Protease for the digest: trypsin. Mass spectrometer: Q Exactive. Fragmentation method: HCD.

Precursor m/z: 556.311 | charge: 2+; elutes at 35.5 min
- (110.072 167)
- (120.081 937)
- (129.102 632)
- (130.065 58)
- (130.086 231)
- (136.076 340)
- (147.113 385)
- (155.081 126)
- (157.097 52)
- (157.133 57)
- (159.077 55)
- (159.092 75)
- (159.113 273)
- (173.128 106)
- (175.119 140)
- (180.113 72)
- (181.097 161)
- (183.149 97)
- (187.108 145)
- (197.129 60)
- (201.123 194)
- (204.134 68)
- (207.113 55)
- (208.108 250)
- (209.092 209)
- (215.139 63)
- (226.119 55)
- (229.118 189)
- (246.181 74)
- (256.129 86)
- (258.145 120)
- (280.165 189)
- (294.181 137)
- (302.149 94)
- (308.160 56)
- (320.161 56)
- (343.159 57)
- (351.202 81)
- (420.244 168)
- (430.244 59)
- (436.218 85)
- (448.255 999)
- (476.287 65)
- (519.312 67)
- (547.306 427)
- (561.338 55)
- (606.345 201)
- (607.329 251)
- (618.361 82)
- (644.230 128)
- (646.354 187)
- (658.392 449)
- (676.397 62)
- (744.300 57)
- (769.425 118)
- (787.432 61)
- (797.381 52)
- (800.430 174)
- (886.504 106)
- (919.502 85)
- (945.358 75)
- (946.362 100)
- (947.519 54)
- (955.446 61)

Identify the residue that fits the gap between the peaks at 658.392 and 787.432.
The gap equals 129.040 and corresponds to glutamate (E), which has a residue mass of 129.043.

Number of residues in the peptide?
The peptide is 10 residues long.

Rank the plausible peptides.
QPVEPLPGFK (99%)

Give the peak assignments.
147.11: y1
294.18: y2
351.20: y3
448.26: y4
561.34: y5
658.39: y6
787.43: y7
886.50: y8
226.12: b2
129.10: y1-18
130.09: y1-17
430.24: y4-18
769.43: y7-18
208.11: b2-18
209.09: b2-17
308.16: b3-17
436.22: b4-18
646.35: b6-18
800.43: b8-18
547.31: p-18^2
155.08: internal-PG
197.13: internal-PV
201.12: internal-VE-28
229.12: internal-VE
302.15: internal-PGF
120.08: immonium F

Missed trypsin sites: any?
No, none.

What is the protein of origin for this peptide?
Translation factor GUF1, mitochondrial (GUF1, Q8N442), residues 342 to 351.

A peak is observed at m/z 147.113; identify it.
The peak at m/z 147.113 is assigned to y1, which represents the last residue (K), charge 1+.